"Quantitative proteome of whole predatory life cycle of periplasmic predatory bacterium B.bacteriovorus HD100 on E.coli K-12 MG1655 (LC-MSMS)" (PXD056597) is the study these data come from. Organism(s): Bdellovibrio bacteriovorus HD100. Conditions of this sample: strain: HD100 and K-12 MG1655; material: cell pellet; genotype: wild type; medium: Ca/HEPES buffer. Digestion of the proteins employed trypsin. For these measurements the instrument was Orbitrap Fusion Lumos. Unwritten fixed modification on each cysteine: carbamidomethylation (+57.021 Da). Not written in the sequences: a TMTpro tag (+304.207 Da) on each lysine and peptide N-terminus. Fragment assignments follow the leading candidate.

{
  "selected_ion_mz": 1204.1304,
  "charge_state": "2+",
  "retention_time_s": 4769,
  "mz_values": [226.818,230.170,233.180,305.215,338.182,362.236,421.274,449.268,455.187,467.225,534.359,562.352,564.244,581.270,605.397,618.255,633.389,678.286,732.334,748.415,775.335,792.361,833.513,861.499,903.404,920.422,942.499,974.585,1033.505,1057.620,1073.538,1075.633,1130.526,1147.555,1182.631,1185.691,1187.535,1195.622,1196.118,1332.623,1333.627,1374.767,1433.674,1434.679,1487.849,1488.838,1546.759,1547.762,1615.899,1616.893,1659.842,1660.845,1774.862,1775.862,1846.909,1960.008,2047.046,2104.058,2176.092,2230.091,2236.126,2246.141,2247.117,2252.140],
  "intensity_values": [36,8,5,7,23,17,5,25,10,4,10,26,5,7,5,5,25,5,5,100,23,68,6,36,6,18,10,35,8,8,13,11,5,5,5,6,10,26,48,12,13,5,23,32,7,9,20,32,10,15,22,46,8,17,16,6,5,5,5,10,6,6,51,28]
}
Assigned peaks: y2 (338.182), y3 (467.225), y4 (581.270), y6 (792.361), y7 (920.422), y8 (1033.505), y9 (1147.555), y11 (1332.623), y12 (1433.674), y13 (1546.759), y14 (1659.842), y15 (1774.862), b1 (362.236), b2 (449.268), b3 (562.352), b4 (633.389), b5 (748.415), b6 (861.499), b7 (974.585), b8 (1075.633), b11 (1374.767), b12 (1487.849), b13 (1615.899), y4-NH3 (564.244), y5-NH3 (678.286), y6-NH3 (775.335), y9-NH3 (1130.526), y10-NH3 (1187.535), b8-H2O (1057.620), a2 (421.274), a3 (534.359), a4 (605.397), prec-NH3 2+ (1195.622), internal PNNE (455.187), internal PNNEY (618.255), intact tag (305.215), prec-NH3 2+ isotope (1196.118), y11 isotope (1333.627), y12 isotope (1434.679), y13 isotope (1547.762), b13 isotope (1616.893), y15 isotope (1775.862)
First choice: GSLADILTQGNLQPNNEYR
Assignment confidence: 0.99
PTMs: only the fixed ones
Elemental formula: C97[13C]7H168N28[15N]2O35
Monoisotopic mass: 2406.2464 Da
Precursor error: -0.1 ppm
Intensity explained: 73%
Bonds covered: 15 of 18
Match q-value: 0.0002
Protein: Acetylornithine/succinyldiaminopimelate aminotransferase (argD, Q6MRF9)
Precursor neutral mass: 2406.246 Da
Order not shown by the fragments: Q9-G10, P14-N15, Y18-R19